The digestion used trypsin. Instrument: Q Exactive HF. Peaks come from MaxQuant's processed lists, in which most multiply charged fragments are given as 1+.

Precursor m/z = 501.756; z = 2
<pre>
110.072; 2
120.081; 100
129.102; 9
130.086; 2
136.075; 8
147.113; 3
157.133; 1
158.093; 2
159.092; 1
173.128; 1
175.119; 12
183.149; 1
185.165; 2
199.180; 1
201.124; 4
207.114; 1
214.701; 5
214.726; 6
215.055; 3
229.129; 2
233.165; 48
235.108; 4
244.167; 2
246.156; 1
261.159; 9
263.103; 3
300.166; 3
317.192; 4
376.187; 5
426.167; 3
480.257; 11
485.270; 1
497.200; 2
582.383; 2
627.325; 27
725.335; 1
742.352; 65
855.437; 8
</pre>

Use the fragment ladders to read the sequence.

Precursor at m/z 501.756 and 2+, hence neutral mass 1001.497 Da.

With water plus a proton (19.018) as the starting point, the y ladder from the C-terminus reads:
y1 175.119: +156.101 = R
y2 246.156: +71.037 = A
y3 317.192: +71.036 = A
y4 480.257: +163.065 = Y
y5 627.325: +147.068 = F
y6 742.352: +115.027 = D
y7 855.437: +113.085 = L/I
Mass difference, last y ion to MH+: 147.07 = F

b ions in order from the N-terminus, measured from a proton (1.007):
b2 261.159: +260.152 = perhaps F + L/I (order unknown)
b3 376.187: +115.028 = D

Assigned peptide FLDFYAAR, theoretical mass 1001.497 Da. The steps do not tell L from I, so the letters chosen there are not shown by the ladders.

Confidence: firm
Assignments:
- 120.081: Imm-F
- 136.075: Imm-Y
- 158.093: y1-NH3
- 175.119: y1
- 207.114: internal YA-CO
- 229.129: y2-NH3
- 233.165: a2
- 235.108: internal YA
- 246.156: y2
- 261.159: b2
- 263.103: internal DF
- 300.166: y3-NH3
- 317.192: y3
- 376.187: b3
- 426.167: internal DFY
- 480.257: y4
- 497.200: internal DFYA
- 627.325: y5
- 742.352: y6
- 855.437: y7